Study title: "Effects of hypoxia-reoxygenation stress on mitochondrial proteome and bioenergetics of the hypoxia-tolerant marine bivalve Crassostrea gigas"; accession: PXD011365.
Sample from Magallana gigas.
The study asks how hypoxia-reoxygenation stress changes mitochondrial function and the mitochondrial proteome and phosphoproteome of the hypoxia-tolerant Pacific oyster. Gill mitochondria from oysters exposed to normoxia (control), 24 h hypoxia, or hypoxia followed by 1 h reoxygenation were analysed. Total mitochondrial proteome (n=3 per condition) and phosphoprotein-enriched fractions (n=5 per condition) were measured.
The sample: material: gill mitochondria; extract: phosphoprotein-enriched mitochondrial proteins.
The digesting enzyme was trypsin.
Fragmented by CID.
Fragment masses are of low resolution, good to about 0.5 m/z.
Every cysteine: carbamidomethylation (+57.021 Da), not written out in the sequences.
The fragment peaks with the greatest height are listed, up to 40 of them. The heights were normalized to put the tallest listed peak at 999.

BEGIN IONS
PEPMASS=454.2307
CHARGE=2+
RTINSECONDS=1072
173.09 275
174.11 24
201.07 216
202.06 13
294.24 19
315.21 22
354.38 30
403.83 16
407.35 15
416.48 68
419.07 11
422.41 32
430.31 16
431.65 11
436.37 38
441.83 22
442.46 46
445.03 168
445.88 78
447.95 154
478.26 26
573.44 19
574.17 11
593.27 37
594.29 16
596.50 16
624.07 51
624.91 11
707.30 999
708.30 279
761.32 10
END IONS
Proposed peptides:
1. TVNDAIM[Oxidation]K	99%
Mods: oxidation on M7
Elemental formula: C37H66N10O14S
Calculated mass: 906.4481 Da
Intensity explained: 75%
Bonds covered: 3 of 7
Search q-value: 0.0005
Order taken from the database: T1-V2, A5-K8
Fragment annotation:
a2	173.09
b2	201.07
b3	315.21
y6(2+)	354.38
parent-H2O(2+)	445.03
y4	478.26
y5	593.27
y5 M+1	594.29
y6	707.30
y6 M+1	708.30